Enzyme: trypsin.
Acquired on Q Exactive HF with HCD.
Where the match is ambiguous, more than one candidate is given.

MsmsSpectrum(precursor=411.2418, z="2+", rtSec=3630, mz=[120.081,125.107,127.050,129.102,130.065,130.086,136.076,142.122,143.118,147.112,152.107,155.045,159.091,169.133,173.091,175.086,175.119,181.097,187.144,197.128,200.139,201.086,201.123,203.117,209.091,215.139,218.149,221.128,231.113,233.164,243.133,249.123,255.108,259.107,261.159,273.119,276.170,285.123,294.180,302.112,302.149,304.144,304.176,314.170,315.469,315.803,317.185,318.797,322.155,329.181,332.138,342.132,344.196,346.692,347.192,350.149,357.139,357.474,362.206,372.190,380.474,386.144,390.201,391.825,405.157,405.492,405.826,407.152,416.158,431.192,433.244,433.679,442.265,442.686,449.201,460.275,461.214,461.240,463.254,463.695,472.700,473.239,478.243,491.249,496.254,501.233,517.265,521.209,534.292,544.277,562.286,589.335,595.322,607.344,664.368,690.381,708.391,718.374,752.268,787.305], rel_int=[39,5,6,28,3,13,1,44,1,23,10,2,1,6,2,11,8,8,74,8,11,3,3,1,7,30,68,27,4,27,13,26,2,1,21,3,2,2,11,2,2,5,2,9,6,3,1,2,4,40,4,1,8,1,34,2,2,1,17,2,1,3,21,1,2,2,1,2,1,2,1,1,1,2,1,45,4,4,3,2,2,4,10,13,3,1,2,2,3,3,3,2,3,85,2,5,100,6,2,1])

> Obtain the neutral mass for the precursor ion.
Take the m/z, subtract 1.00728, multiply what remains by 2, and you get 820.469 Da.

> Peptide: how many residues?
It contains 7 residues.

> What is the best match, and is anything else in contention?
ITFLEAK
ID confidence: almost certain
Other possibilities: nothing close

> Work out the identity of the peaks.
120.081 is imm. F, 129.102 is y1-H2O, 130.086 is y1-NH3, 147.112 is y1, 173.091 is int. EA-CO, 187.144 is a2, 197.128 is b2-H2O, 200.139 is y2-H2O, 201.086 is int. EA, 201.123 is y2-NH3, 215.139 is b2, 218.149 is y2, 221.128 is int. TF-CO, 231.113 is int. TF-H2O, 233.164 is int. FL-CO, 243.133 is int. LE, 249.123 is int. TF, 261.159 is int. FL, 304.176 is y5^2+, 314.170 is int. LEA, 329.181 is y3-H2O, 344.196 is b3-H2O, 347.192 is y3, 362.206 is b3, 372.190 is int. FLE-H2O, 390.201 is int. FLE, 442.265 is y4-H2O, 460.275 is y4, 461.240 is int. FLEA, 491.249 is int. TFLE, 589.335 is y5-H2O, 607.344 is y5, 690.381 is y6-H2O, 708.391 is y6

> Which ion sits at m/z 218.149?
Identity of m/z 218.149: y2 - the last 2 residues (AK), charge 1+.